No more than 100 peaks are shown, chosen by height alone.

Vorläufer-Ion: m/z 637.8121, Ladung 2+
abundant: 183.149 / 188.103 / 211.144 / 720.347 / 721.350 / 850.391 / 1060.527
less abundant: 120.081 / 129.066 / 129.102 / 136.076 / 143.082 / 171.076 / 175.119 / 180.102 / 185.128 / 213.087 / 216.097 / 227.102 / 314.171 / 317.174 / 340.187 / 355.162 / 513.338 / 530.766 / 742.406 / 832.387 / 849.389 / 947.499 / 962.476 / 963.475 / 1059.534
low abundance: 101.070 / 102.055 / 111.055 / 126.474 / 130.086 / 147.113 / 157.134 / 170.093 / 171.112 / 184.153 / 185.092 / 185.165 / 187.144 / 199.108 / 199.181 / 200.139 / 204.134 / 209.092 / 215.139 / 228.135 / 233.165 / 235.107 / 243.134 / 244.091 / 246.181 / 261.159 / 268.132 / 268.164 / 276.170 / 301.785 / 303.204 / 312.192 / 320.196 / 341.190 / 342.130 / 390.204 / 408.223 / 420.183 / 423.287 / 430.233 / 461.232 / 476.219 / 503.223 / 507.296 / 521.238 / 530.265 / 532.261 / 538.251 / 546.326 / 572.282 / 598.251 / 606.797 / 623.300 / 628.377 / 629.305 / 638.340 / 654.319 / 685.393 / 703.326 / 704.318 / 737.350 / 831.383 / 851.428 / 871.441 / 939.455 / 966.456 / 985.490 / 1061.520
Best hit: NTPLEPFWDR (confidence 0.99)
PTMs: none
Molecular formula: C59H83N15O17
Calculated mass: 1273.6091 Da
Mass error: +0.4 ppm
Intensity explained: 35%
Bond coverage: 8 of 9
Protein match: tyrosinase (SMACR_01459, A0A8S8ZTB1)
Location: 420-429
Protein's organism: Sordaria macrospora
Order not fixed by the main ion series: N1-T2
Peak labels: 175.12 (y1+), 476.22 (y3+), 623.30 (y4+), 720.35 (y5+), 849.39 (y6+), 962.48 (y7+), 1059.53 (y8+), 530.27 (y8++), 216.10 (b2+), 985.49 (b8+), 703.33 (y5-NH3+), 831.38 (y6-H2O+), 572.28 (y9-NH3++), 408.22 (b4-H2O+), 538.25 (b5-NH3+), 188.10 (a2+), 629.31 (prec-NH3++), 312.19 (TPL internal), 340.19 (PLE internal), 102.06 (imm. E), 120.08 (imm. F), 341.19 (PLE internal isotope), 721.35 (y5+ isotope)

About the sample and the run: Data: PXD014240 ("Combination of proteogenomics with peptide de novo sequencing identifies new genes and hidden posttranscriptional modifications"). Organism(s): Sordaria macrospora. Experimental condition: strain: R19027 (wild type); genotype: wild type; genome: PRJNA391581; material: mycelium; time: 7 days; medium: BMM liquid medium; method: trypsin digestion, pH 8. Digestion protease: trypsin.